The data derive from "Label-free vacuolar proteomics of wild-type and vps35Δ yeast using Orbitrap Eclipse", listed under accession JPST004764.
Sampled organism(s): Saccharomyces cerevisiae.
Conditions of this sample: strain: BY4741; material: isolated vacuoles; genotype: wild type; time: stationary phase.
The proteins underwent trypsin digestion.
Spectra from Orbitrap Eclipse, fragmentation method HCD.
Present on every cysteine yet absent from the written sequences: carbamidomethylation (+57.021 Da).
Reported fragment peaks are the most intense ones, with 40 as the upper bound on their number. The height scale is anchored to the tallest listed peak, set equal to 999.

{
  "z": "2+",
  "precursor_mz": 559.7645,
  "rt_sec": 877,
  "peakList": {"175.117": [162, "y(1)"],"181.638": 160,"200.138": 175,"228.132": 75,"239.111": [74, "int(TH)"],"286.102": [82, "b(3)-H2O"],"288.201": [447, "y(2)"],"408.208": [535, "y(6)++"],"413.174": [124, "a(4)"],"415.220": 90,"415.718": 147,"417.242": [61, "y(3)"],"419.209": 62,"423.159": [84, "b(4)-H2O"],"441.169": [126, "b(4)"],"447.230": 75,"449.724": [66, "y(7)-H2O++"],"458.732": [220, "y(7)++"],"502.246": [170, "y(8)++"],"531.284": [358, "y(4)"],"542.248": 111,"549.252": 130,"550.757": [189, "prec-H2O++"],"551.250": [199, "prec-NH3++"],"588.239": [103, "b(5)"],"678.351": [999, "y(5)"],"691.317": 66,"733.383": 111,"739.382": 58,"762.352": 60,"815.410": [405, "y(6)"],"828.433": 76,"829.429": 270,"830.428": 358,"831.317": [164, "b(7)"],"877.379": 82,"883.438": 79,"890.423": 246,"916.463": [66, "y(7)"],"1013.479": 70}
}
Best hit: DSTHFNEIR (99%)
PTMs: none
Elemental formula: C47H71N15O17
Error: -0.7 ppm
Share of listed intensity explained: 65%
Protein match: V-type proton ATPase subunit H (VMA13, P41807)
Protein's organism: Saccharomyces cerevisiae
Measured neutral mass: 1117.514 Da
Peptide ends: one end was not made by the enzyme
Order taken from the database: none